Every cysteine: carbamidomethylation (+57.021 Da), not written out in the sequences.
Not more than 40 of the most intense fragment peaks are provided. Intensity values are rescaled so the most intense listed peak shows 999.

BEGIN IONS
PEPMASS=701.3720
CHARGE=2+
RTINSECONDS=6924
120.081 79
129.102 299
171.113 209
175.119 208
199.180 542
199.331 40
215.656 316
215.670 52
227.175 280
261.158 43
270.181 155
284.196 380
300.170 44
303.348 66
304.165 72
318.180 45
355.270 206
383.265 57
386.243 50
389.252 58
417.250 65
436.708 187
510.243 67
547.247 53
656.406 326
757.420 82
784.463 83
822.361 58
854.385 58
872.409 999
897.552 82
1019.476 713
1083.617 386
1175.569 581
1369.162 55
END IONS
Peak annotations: 175.119 is y(1) | 547.247 is y(4) | 872.409 is y(7) | 436.708 is y(7)++ | 1019.476 is y(8) | 510.243 is y(8)++ | 1175.569 is y(10) | 227.175 is b(2) | 284.196 is b(3) | 383.265 is b(4) | 199.180 is a(2) | 355.270 is a(4) | 171.113 is int(IG) | 270.181 is int(IGV) | 304.165 is int(GVF) | 417.250 is int(IGVF) | 120.081 is Imm-F
Top candidate: IIGVFPVEEQDR
P(correct): 99%
Monoisotopic mass: 1400.7300 Da
Precursor error: -0.4 ppm
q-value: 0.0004
From protein: Pilin biogenesis (NAMH_1109, B9LA48)
Residues: 242-253
Neutral mass: 1400.729 Da
Order taken from the database: P6-E8, E9-D11

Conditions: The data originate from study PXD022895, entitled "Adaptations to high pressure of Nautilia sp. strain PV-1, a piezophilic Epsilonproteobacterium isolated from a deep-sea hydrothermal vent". Sample source (organism): Nautilia sp. PV-1. Cells lysed in Laemmli buffer with sonication and urea, SDS-PAGE gel bands trypsin-digested, peptides desalted on a precolumn and separated on a 75 µm nano column; label-free spectral counting on Q Exactive HF with nanoelectrospray. Recorded for this sample: strain: PV-1; material: cells; genome: NZ_CP026530. The digest was prepared with trypsin. The measurements were made on Q Exactive HF.